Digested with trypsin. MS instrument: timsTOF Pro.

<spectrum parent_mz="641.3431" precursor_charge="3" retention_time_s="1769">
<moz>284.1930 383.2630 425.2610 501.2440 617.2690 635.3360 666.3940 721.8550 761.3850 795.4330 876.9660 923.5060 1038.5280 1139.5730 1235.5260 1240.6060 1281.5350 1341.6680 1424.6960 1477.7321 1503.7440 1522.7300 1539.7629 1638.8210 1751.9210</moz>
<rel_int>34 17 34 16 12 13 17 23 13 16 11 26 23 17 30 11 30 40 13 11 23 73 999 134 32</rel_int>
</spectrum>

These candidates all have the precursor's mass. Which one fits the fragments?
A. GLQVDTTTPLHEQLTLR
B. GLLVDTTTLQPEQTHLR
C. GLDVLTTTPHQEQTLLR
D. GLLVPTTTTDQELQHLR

Option D.

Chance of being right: 0.99
Ions assigned:
425.2610: y3
666.3940: y5
795.4330: y6
923.5060: y7
1038.5280: y8
1139.5730: y9
1240.6060: y10
1341.6680: y11
721.8550: y12++
1539.7629: y13
1638.8210: y14
1751.9210: y15
284.1930: b3
383.2630: b4
1424.6960: y12-H2O
1522.7300: y13-NH3
761.3850: y13-H2O++
635.3360: parent-H2O+++
617.2690: int(PTTTTD)